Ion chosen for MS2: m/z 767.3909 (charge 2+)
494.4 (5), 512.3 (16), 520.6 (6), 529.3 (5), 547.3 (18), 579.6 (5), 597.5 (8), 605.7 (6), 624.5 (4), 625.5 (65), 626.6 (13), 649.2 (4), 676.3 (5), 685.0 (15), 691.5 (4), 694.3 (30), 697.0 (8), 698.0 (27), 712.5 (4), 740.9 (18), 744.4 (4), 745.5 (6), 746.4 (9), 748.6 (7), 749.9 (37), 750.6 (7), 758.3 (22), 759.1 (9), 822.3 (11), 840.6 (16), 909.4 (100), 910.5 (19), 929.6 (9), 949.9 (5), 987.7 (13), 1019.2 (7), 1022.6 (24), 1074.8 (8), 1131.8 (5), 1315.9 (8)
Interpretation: LGDLLISQFSGPSAE
Confidence in the match: 0.99
Calculated mass: 1532.7722 Da; Matched intensity: 66%; Neutral mass: 1532.767 Da; Order taken from the database: L1-L5, P12-S13, A14-E15
Assigned peaks: 547.3 y6 | 694.3 y7 | 822.3 y8 | 909.4 y9 | 1022.6 y10 | 512.3 b5 | 625.5 b6 | 712.5 b7 | 840.6 b8 | 987.7 b9 | 1074.8 b10 | 1131.8 b11 | 1315.9 b13 | 529.3 y6-H2O | 494.4 b5-H2O | 597.5 a6 | 758.3 prec-H2O++ | 626.6 b6 isotope | 910.5 y9 isotope

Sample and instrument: Taxon: Homo sapiens. Cleaved with trypsin. Which instrument and fragmentation? LTQ Orbitrap Velos and CID. Low-resolution MS/MS; allow 0.5 m/z on fragment masses.